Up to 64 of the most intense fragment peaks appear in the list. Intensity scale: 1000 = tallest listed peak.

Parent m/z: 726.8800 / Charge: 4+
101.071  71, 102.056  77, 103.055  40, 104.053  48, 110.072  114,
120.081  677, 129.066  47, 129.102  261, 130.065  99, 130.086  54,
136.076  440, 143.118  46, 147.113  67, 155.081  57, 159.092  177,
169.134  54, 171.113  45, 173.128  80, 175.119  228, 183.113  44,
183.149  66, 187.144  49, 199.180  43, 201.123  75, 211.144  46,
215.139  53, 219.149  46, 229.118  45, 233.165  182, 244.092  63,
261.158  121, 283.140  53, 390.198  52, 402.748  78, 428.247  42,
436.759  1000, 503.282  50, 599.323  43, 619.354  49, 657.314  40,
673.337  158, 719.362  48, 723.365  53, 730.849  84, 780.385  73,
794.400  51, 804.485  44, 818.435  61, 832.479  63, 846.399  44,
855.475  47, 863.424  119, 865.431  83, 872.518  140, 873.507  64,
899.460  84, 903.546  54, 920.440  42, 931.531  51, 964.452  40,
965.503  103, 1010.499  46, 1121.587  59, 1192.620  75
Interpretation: RKLTWFVNEGLVDGWDDPRFPTVR selected as M+1, good, 90%
Modified residues: none
Elemental formula: C134H199N37O36
Share of listed intensity explained: 51%
Bonds covered: 8 of 23
From protein: Bifunctional glutamate/proline--tRNA ligase (EPRS1, P07814)
Location: 436-459
Species: Homo sapiens
Neutral mass: 2903.491 Da (M+1 peak)
Residues whose order the peaks leave open: R1-F6, V7-E9, G10-L11, G14-D17, P18-R19, F20-V23
Peak annotations:
101.071  71 (none), 102.056  77 (imm. E), 103.055  40 (none), 104.053  48 (none), 110.072  114 (none),
120.081  677 (imm. F), 129.066  47 (none), 129.102  261 (none), 130.065  99 (none), 130.086  54 (none),
136.076  440 (none), 143.118  46 (int GL-CO), 147.113  67 (none), 155.081  57 (none), 159.092  177 (imm. W),
169.134  54 (none), 171.113  45 (int GL), 173.128  80 (int TV-CO), 175.119  228 (y1), 183.113  44 (int TV-H2O),
183.149  66 (none), 187.144  49 (int LT-CO), 199.180  43 (none), 201.123  75 (int TV), 211.144  46 (none),
215.139  53 (int LT), 219.149  46 (none), 229.118  45 (none), 233.165  182 (none), 244.092  63 (int NE),
261.158  121 (none), 283.140  53 (none), 390.198  52 (none), 402.748  78 (none), 428.247  42 (y7-NH3(2+)),
436.759  1000 (y7(2+)), 503.282  50 (none), 599.323  43 (none), 619.354  49 (y5), 657.314  40 (none),
673.337  158 (y11(2+)), 719.362  48 (none), 723.365  53 (none), 730.849  84 (y12(2+)), 780.385  73 (y13(2+)),
794.400  51 (none), 804.485  44 (a6), 818.435  61 (none), 832.479  63 (b6), 846.399  44 (none),
855.475  47 (y7-NH3), 863.424  119 (none), 865.431  83 (y15(2+)), 872.518  140 (y7), 873.507  64 (none),
899.460  84 (none), 903.546  54 (none), 920.440  42 (none), 931.531  51 (none), 964.452  40 (none),
965.503  103 (none), 1010.499  46 (none), 1121.587  59 (none), 1192.620  75 (none)

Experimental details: The biological material was derived from Homo sapiens. Conditions of this sample: material: primary fibroblasts; treatment: untreated control; extract: nuclear protein fraction; method: LC-MS/MS Q Exactive, data-dependent, label-free. Peptides were generated by digestion with trypsin. Fragmentation | HCD.